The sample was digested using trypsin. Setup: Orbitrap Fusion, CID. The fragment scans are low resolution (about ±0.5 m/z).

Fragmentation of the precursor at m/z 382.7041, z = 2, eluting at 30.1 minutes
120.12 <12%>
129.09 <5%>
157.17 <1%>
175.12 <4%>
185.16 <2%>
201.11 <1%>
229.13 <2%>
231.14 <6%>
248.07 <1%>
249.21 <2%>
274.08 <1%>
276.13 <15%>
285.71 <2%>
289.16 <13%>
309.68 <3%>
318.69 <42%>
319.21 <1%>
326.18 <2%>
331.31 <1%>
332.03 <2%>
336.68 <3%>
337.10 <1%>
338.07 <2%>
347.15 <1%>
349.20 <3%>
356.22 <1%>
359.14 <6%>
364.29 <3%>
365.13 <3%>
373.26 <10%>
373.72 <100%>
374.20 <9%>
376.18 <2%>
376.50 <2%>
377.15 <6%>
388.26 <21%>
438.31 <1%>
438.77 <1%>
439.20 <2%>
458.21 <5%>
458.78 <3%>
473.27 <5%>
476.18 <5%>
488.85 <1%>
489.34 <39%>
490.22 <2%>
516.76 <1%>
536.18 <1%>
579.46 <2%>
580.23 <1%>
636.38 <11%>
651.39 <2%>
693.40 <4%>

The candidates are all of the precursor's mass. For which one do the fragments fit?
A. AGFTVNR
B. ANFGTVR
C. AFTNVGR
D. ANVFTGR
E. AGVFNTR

A; AGFTVNR.

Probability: 99%
Fragment ions:
175.12,y1
289.16,y2
388.26,y3
489.34,y4
636.38,y5
318.69,y5++
693.40,y6
129.09,b2
276.13,b3
377.15,b4
476.18,b5
359.14,b4-H2O
458.21,b5-H2O
349.20,a4
373.72,parent-H2O++
120.12,imm. F
490.22,y4 isotope